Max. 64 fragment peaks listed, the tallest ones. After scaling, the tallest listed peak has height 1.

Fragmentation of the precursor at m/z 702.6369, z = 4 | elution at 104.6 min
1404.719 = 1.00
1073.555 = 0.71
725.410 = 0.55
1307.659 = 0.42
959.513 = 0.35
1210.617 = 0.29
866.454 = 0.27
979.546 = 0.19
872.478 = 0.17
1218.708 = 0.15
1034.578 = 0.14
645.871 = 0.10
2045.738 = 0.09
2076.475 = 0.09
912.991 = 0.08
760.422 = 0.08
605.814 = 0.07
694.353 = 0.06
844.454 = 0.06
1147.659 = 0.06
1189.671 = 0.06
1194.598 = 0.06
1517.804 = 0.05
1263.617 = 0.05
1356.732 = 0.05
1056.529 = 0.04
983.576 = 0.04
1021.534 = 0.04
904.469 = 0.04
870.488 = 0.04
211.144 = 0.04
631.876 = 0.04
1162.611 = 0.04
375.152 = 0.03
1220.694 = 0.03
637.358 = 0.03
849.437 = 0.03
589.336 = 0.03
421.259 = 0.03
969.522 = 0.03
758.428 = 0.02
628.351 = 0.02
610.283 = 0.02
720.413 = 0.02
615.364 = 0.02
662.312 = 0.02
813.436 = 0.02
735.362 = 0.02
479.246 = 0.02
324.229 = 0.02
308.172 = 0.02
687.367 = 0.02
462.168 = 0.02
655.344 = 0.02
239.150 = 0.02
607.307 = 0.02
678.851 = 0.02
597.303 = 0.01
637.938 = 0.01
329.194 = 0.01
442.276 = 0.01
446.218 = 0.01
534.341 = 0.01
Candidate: GKALNSLWLHGLLPPHNSFPWIGPR
Estimated probability: 99%
Modified residues: none
Calculated mass: 2806.5184 Da
Share of listed intensity explained: 72%
Backbone bonds with an ion: 17 of 24
Protein match: Ameloblastin (Ambn, O55189)
Position in protein: 73-97
Species: Mus musculus
Neutral mass: 2806.518 Da
Specificity: one end was not made by the enzyme
Order not fixed by the main ion series: G1-L4, S6-W8, G23-R25
Marked peaks:
1404.719 = 1.00 "y12"
1073.555 = 0.71 "y9"
725.410 = 0.55 "y6"
1307.659 = 0.42 "y11"
959.513 = 0.35 "y8"
1210.617 = 0.29 "y10"
866.454 = 0.27 "?"
979.546 = 0.19 "?"
872.478 = 0.17 "y7"
1218.708 = 0.15 "?"
1034.578 = 0.14 "?"
645.871 = 0.10 "b12^2"
2045.738 = 0.09 "?"
2076.475 = 0.09 "?"
912.991 = 0.08 "y16^2"
760.422 = 0.08 "?"
605.814 = 0.07 "y10^2"
694.353 = 0.06 "y12-NH3^2"
844.454 = 0.06 "y15^2"
1147.659 = 0.06 "?"
1189.671 = 0.06 "?"
1194.598 = 0.06 "?"
1517.804 = 0.05 "y13"
1263.617 = 0.05 "?"
1356.732 = 0.05 "?"
1056.529 = 0.04 "y9-NH3"
983.576 = 0.04 "b9"
1021.534 = 0.04 "?"
904.469 = 0.04 "y16-NH3^2"
870.488 = 0.04 "b8"
211.144 = 0.04 "int LP"
631.876 = 0.04 "?"
1162.611 = 0.04 "y20^2"
375.152 = 0.03 "?"
1220.694 = 0.03 "?"
637.358 = 0.03 "b12-NH3^2"
849.437 = 0.03 "?"
589.336 = 0.03 "b11^2"
421.259 = 0.03 "int LHGL"
969.522 = 0.03 "y17^2"
758.428 = 0.02 "?"
628.351 = 0.02 "y5"
610.283 = 0.02 "?"
720.413 = 0.02 "?"
615.364 = 0.02 "?"
662.312 = 0.02 "?"
813.436 = 0.02 "y21^3"
735.362 = 0.02 "?"
479.246 = 0.02 "?"
324.229 = 0.02 "int LLP"
308.172 = 0.02 "int LHG"
687.367 = 0.02 "?"
462.168 = 0.02 "?"
655.344 = 0.02 "?"
239.150 = 0.02 "b3-H2O"
607.307 = 0.02 "?"
678.851 = 0.02 "?"
597.303 = 0.01 "y10-NH3^2"
637.938 = 0.01 "?"
329.194 = 0.01 "y3"
442.276 = 0.01 "y4"
446.218 = 0.01 "int PPHN"
534.341 = 0.01 "?"

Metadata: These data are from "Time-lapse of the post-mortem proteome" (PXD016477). The specimen is from Mus musculus. Peptides were produced with trypsin as the protease. Instrument = Q Exactive.